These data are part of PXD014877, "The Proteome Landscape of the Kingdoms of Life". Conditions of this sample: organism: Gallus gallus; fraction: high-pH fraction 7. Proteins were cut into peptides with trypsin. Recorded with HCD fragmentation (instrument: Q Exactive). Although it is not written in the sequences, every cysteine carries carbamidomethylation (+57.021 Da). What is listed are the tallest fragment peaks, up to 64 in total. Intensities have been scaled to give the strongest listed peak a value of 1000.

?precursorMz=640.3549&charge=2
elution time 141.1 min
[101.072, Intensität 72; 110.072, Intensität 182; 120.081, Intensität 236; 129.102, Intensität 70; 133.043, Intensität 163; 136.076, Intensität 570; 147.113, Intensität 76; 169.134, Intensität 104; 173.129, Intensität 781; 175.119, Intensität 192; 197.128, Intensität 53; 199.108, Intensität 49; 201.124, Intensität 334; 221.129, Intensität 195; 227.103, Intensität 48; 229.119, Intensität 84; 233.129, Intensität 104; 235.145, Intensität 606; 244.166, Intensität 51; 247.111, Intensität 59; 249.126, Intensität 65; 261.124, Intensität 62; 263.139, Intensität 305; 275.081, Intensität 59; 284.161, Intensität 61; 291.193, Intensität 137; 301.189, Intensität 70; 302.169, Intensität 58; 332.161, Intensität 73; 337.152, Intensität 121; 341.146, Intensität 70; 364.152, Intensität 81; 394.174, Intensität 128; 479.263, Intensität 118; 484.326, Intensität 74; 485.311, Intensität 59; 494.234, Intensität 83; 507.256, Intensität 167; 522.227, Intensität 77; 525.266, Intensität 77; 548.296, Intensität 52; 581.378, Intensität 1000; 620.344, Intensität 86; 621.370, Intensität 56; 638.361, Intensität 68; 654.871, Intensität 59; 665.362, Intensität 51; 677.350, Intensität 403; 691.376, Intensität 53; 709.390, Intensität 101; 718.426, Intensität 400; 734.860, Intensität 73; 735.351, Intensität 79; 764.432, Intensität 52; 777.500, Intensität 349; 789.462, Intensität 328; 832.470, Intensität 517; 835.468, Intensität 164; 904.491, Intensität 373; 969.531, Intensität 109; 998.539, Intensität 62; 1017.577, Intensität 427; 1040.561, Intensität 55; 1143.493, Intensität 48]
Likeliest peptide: YVIDAPVTFVR - 99%
PTMs: none; Precursor error: -1.5 ppm; Matched intensity: 32%; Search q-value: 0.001; Observed mass: 1278.695 Da
Identified fragments:
immonium F: 120.081
immonium Y: 136.076
y1: 175.119
a2: 235.145
b2: 263.139
y5: 621.370
y6: 718.426
y7: 789.462
y8: 904.491
y9: 1017.577